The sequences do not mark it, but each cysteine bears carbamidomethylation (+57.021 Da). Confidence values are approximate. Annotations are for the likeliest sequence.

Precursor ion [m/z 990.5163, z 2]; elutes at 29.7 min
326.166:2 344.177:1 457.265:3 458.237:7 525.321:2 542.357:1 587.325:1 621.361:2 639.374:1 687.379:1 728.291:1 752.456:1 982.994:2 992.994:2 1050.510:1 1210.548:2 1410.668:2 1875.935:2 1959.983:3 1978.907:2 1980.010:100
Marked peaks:
mz,ion
458.237,y4
687.379,y6
1050.510,y9
1210.548,y10
1410.668,y12
344.177,b3
457.265,b4
326.166,b3-H2O
639.374,b6-H2O
752.456,b7-H2O
1980.010,prec
Top hit: LETILSLCAEYTKPEGR
Confidence: good
Modifications: only the fixed ones; Formula: C86H142N22O29S; Calculated mass: 1979.0034 Da; Explained intensity: 87%; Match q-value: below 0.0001; Species: Mus musculus; Precursor neutral mass: 1979.018 Da; Order not fixed by the main ion series: L1-T3, S6-L7, A9-Y11, T12-K13, P14-R17

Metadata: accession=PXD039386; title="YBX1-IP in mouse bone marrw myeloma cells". Sample source (organism): Mus musculus. Sample details: material: bone marrow myeloma cells; treatment: immunoprecipitation with anti-YBX1 antibody; extract: YBX1 immunoprecipitate, in-gel trypsin digest. Proteins were subjected to digestion with trypsin. Measured on Q Exactive HF (CID).